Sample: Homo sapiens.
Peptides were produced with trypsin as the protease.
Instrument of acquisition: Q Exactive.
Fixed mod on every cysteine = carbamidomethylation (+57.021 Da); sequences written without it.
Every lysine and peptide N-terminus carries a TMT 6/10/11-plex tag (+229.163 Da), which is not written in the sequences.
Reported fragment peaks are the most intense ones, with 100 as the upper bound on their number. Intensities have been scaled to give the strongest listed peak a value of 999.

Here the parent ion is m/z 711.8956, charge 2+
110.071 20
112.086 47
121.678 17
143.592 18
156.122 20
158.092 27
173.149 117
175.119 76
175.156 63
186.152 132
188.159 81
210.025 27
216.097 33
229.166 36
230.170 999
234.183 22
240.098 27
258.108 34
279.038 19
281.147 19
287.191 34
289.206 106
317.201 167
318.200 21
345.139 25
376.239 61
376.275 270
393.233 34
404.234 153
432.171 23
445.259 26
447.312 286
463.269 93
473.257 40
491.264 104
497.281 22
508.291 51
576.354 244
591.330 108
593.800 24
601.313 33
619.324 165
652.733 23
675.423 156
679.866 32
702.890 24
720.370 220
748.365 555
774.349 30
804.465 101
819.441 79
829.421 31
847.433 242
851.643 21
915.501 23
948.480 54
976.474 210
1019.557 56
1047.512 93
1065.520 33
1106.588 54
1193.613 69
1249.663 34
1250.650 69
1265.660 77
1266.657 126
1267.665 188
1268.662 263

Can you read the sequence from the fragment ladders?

The precursor at m/z 711.8956 with charge 2+ has a neutral mass of 1421.777 Da.

y-ion ladder, read starting at the C-terminus, from H2O plus a proton (19.018):
y1 376.275: +357.257 = K(+229.16)
y2 447.312: +71.037 = A
y3 576.354: +129.042 = E
y4 675.423: +99.069 = V
y5 804.465: +129.042 = E
y7 1019.557: +215.092 = maybe N + T, or Q + S; order not shown
y8 1106.588: +87.031 = S
Spacing between the final y ion and MH+: 316.20 = S with the terminal +229.16

The b series goes from the N-terminus, and its starting value is a proton (1.007):
b1 317.201: +316.194 = S with the terminal +229.16
b2 404.234: +87.033 = S
b3 491.264: +87.030 = S
b4 619.324: +128.060 = Q
b5 748.365: +129.041 = E
b6 847.433: +99.068 = V
b7 976.474: +129.041 = E
b8 1047.512: +71.038 = A
Subtract the last b ion from the whole peptide (MH+, less water): 357.26 = K(+229.16)

Match = SSSQEVEAK, mass (calc.) = 1421.777 Da.

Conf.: almost certain, 99%
Peak assignments: internal-SQ at 216.097; intact tag at 230.170; internal-QE-H2O at 240.098; internal-QE at 258.108; a1 at 289.206; b1 at 317.201; internal-SQE at 345.139; a2 at 376.239; y1 at 376.275; b2 at 404.234; internal-SSQE at 432.171; y2 at 447.312; a3 at 463.269; b3-H2O at 473.257; b3 at 491.264; y3 at 576.354; a4 at 591.330; b4-H2O at 601.313; b4 at 619.324; y4 at 675.423; prec-H2O++ at 702.890; a5 at 720.370; b5 at 748.365; y5 at 804.465; a6 at 819.441; b6-H2O at 829.421; b6 at 847.433; y6-NH3 at 915.501; a7 at 948.480; b7 at 976.474; y7 at 1019.557; b8 at 1047.512; y8 at 1106.588